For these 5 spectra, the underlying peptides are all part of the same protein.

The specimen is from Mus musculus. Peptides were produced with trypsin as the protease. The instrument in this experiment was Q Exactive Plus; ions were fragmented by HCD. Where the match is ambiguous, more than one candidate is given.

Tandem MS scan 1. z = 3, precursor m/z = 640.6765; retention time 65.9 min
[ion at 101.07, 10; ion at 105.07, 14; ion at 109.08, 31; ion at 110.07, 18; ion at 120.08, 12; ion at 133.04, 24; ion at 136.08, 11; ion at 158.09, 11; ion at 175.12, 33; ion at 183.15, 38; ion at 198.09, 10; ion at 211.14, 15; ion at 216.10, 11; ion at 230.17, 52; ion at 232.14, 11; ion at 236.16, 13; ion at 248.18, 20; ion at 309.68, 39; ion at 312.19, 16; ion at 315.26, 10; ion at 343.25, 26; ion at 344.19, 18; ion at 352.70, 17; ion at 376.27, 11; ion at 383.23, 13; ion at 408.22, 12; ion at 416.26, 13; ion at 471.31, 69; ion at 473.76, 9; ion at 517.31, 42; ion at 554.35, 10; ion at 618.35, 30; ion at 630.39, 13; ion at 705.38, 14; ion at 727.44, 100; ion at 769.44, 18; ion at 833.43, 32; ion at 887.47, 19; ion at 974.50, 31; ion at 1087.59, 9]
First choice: [TMT6plex]-LQM[Oxidation]SQLSC[Carbamidomethyl]PITALGR
Confidence: confident
Runners-up: none in contention
Peak assignments:
  175.12 y1
  232.14 y2
  416.26 y4
  517.31 y5
  630.39 y6
  727.44 y7
  887.47 y8
  974.50 y9
  1087.59 y10
  343.25 b1
  471.31 b2
  618.35 b3
  705.38 b4
  833.43 b5
  158.09 y1-NH3
  554.35 b3-CH4SO
  769.44 b5-CH4SO
  315.26 a1
  183.15 PI-CO internal
  198.09 SQ-H2O internal
  211.14 PI internal
  216.10 SQ internal
  312.19 PIT internal
  383.23 PITA internal
  101.07 imm Q
  133.04 imm C(cam)
  230.17 tag ion

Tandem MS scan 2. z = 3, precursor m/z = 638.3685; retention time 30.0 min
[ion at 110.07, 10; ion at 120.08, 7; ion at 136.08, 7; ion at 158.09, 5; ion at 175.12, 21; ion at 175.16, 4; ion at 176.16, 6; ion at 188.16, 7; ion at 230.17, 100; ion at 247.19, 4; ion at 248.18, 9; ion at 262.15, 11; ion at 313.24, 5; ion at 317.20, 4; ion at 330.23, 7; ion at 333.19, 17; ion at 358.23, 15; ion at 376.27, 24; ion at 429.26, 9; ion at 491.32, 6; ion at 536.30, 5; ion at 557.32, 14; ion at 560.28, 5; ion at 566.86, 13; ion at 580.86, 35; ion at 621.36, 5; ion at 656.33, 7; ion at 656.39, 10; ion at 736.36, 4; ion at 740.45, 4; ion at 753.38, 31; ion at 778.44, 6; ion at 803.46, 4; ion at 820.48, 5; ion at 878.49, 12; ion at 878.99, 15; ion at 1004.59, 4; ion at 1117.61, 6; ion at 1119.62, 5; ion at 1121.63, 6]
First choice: [TMT6plex]-QAQVFK[TMT6plex]PPPEGTR
Confidence: confident
Runners-up: none in contention
Peak assignments:
  175.12 y1
  333.19 y3
  656.33 y6
  753.38 y7
  778.44 y12^2
  358.23 b1
  429.26 b2
  557.32 b3
  656.39 b4
  803.46 b5
  580.86 b6^2
  158.09 y1-NH3
  736.36 y7-NH3
  330.23 a1
  120.08 imm F
  230.17 tag ion

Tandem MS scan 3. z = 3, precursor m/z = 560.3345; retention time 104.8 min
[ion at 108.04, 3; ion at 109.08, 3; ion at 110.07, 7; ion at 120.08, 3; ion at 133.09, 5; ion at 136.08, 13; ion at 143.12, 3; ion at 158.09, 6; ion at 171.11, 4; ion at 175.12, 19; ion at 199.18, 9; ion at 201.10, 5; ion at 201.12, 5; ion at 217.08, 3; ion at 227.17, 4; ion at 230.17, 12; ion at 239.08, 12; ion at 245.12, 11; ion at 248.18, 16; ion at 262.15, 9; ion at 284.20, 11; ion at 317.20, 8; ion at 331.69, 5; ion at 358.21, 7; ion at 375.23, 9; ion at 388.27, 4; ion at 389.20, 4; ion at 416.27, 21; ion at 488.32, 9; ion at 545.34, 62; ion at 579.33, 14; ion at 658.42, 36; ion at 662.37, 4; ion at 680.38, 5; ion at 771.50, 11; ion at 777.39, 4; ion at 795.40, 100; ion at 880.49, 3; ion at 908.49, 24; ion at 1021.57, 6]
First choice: [TMT6plex]-SVYTDILLGLLSR
Confidence: confident
Runners-up: none in contention
Peak assignments:
  175.12 y1
  262.15 y2
  375.23 y3
  488.32 y4
  545.34 y5
  658.42 y6
  771.50 y7
  317.20 b1
  416.27 b2
  579.33 b3
  680.38 b4
  795.40 b5
  908.49 b6
  1021.57 b7
  158.09 y1-NH3
  245.12 y2-NH3
  358.21 y3-NH3
  662.37 b4-H2O
  777.39 b5-H2O
  388.27 a2
  880.49 a6
  143.12 LG-CO internal
  171.11 LG internal
  199.18 IL-CO internal
  201.12 LS internal
  217.08 TD internal
  227.17 IL internal
  284.20 LLG internal
  136.08 imm Y
  230.17 tag ion

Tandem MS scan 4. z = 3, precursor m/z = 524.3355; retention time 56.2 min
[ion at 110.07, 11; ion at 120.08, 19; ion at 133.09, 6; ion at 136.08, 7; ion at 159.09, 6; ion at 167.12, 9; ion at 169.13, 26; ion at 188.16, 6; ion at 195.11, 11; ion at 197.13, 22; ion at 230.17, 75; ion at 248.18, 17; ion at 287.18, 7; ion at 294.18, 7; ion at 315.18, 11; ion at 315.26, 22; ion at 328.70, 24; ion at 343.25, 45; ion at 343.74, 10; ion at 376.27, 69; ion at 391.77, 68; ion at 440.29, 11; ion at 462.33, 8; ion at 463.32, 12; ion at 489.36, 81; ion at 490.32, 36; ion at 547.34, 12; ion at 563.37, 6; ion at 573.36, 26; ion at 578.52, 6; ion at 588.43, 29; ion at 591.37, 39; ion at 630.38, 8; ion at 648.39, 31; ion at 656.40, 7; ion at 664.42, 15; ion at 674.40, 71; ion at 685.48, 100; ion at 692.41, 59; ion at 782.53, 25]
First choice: [TMT6plex]-LFTTPPPVIK[TMT6plex]
Confidence: confident
Runners-up: none in contention
Peak assignments:
  376.27 y1
  489.36 y2
  588.43 y3
  685.48 y4
  782.53 y5
  391.77 y5^2
  440.29 y6^2
  343.25 b1
  490.32 b2
  591.37 b3
  692.41 b4
  573.36 b3-H2O
  674.40 b4-H2O
  315.26 a1
  462.33 a2
  563.37 a3
  664.42 a4
  167.12 PP-CO internal
  169.13 PV-CO internal
  195.11 PP internal
  197.13 PV internal
  294.18 PPV internal
  120.08 imm F
  230.17 tag ion

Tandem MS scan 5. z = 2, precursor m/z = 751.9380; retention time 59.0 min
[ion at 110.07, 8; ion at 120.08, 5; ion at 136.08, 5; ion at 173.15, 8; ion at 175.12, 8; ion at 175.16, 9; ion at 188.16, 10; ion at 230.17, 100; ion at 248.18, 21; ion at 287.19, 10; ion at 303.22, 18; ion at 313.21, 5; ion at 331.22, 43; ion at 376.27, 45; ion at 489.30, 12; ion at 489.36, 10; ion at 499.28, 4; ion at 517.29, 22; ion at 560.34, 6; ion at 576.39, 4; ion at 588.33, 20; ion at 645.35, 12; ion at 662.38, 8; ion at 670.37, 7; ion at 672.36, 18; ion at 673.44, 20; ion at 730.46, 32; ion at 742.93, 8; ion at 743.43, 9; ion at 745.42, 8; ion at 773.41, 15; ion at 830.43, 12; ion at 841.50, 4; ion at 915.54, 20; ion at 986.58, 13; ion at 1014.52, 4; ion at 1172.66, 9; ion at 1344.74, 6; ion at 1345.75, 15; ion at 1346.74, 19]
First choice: [TMT6plex]-TWAGQGPSLK[TMT6plex]
Confidence: confident
Runners-up: none in contention
Peak assignments:
  376.27 y1
  489.36 y2
  576.39 y3
  673.44 y4
  730.46 y5
  915.54 y7
  986.58 y8
  1172.66 y9
  331.22 b1
  517.29 b2
  588.33 b3
  645.35 b4
  773.41 b5
  830.43 b6
  1014.52 b8
  841.50 y6-NH3
  499.28 b2-H2O
  303.22 a1
  489.30 a2
  560.34 a3
  745.42 a5
  742.93 prec-H2O^2
  743.43 prec-NH3^2
  230.17 tag ion

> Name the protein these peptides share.
DEAH (Asp-Glu-Ala-His) box polypeptide 37 (Dhx37, Q6NZL1).

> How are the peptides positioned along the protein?
SVYTDILLGLLSR (374-386), LFTTPPPVIK (418-427), QAQVFKPPPEGTR (595-607), LQMSQLSCPITALGR (752-766), TWAGQGPSLK (835-844).

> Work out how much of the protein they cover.
61 of its 1150 residues (5%).